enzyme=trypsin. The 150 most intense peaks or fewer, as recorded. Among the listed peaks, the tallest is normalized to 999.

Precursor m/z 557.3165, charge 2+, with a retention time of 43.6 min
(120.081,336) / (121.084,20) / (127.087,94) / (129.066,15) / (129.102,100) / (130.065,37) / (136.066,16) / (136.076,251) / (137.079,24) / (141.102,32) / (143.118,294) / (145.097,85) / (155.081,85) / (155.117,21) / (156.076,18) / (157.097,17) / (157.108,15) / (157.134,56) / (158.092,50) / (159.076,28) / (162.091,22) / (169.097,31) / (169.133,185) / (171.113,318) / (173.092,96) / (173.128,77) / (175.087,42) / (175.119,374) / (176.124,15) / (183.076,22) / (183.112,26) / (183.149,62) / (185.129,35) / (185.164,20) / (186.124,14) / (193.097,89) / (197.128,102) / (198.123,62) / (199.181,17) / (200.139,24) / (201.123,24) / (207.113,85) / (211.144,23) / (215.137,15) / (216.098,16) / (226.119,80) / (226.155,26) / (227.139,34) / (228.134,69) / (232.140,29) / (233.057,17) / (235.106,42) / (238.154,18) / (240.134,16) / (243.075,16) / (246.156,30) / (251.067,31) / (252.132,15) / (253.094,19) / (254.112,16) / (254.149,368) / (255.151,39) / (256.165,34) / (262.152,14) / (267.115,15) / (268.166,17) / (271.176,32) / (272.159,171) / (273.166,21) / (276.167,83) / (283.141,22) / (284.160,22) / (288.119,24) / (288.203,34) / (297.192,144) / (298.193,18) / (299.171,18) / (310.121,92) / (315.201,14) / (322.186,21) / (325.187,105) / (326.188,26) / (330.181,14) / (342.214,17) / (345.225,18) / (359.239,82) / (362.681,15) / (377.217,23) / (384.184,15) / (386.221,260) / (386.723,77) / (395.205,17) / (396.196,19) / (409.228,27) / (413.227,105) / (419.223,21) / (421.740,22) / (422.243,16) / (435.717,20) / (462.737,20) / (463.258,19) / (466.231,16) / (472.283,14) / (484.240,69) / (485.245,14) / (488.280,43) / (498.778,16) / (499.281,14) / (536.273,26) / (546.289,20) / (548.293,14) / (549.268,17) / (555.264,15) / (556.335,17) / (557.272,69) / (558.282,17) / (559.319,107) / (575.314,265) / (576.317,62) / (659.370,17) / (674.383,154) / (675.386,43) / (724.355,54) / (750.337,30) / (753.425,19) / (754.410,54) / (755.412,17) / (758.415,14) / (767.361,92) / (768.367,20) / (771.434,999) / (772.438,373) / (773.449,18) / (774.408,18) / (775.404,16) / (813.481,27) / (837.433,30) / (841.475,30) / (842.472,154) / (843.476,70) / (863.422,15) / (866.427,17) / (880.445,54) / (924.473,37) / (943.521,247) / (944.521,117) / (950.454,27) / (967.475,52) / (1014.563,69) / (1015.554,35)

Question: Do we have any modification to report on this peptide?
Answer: None to report.

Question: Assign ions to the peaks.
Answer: 141.10 -> AP-28 internal | 143.12 -> a2 | 145.10 -> AT-28 internal | 155.08 -> AT-18 internal | 157.11 -> y1-18 | 157.13 -> AL-28 internal | 158.09 -> y1-17 | 169.10 -> AP internal | 169.13 -> PV-28 internal | 171.11 -> b2 | 173.09 -> AT internal | 175.12 -> y1 | 176.12 -> y1 isotope | 185.13 -> AL internal | 197.13 -> PV internal | 254.15 -> b3-18 | 255.15 -> b3-18 isotope | 268.17 -> APV internal | 271.18 -> y2-17 | 272.16 -> b3 | 284.16 -> PVS internal | 288.12 -> SEA internal | 288.20 -> y2 | 325.19 -> b4-18 | 326.19 -> b4-18 isotope | 342.21 -> y3-17 | 359.24 -> y3 | 377.22 -> y7-18^2+ | 386.22 -> y7^2+ | 386.72 -> y7^2+ isotope | 413.23 -> y8-17^2+ | 421.74 -> y8^2+ | 422.24 -> y8^2+ isotope | 463.26 -> y9-18^2+ | 484.24 -> PVSEA internal | 485.25 -> PVSEA internal isotope | 488.28 -> y4 | 498.78 -> y10-18^2+ | 499.28 -> y10-18^2+ isotope | 575.31 -> y5 | 576.32 -> y5 isotope | 674.38 -> y6 | 675.39 -> y6 isotope | 753.43 -> y7-18 | 754.41 -> y7-17 | 755.41 -> y7-17 isotope | 771.43 -> y7 | 772.44 -> y7 isotope | 842.47 -> y8 | 843.48 -> y8 isotope | 943.52 -> y9 | 944.52 -> y9 isotope | 1014.56 -> y10

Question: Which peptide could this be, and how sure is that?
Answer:
1. VATAPVSEALR - 99%

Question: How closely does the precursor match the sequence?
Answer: Theoretical m/z 557.3168; mass error -0.5 ppm.

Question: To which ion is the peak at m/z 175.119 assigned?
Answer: m/z 175.119 is labelled y1, which refers to the last residue (R), charge 1+.

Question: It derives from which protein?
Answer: Uncharacterized protein (PTSG_09550, F2ULB6, Salpingoeca rosetta), residues 485 to 495.